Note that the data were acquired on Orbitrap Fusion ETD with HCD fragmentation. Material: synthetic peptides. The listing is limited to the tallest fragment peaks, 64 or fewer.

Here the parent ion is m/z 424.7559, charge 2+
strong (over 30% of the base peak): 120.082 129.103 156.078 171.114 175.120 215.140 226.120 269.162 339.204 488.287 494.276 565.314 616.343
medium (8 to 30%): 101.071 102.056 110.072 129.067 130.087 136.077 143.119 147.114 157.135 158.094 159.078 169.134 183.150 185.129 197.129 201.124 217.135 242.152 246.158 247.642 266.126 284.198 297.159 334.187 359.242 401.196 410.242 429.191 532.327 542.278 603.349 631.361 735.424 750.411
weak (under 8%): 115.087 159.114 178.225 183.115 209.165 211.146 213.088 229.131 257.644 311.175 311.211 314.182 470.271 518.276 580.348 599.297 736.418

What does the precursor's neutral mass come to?
It comes to 847.497 Da, via (m/z − 1.00728) × 2.

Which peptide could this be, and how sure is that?
LGLAPQIH
Posterior probability: 0.99

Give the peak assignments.
156.078 is y1 | 269.162 is y2 | 494.276 is y4 | 247.642 is y4 2+ | 565.314 is y5 | 735.424 is y7 | 171.114 is b2 | 284.198 is b3 | 580.348 is b6 | 143.119 is a2 | 242.152 is GLA internal | 297.159 is APQ internal | 339.204 is PQI internal | 410.242 is LAPQ internal | 101.071 is immonium Q | 110.072 is immonium H | 736.418 is y7 M+1

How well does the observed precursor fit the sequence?
The theoretical m/z is 424.7531, which gives an error of +6.7 ppm.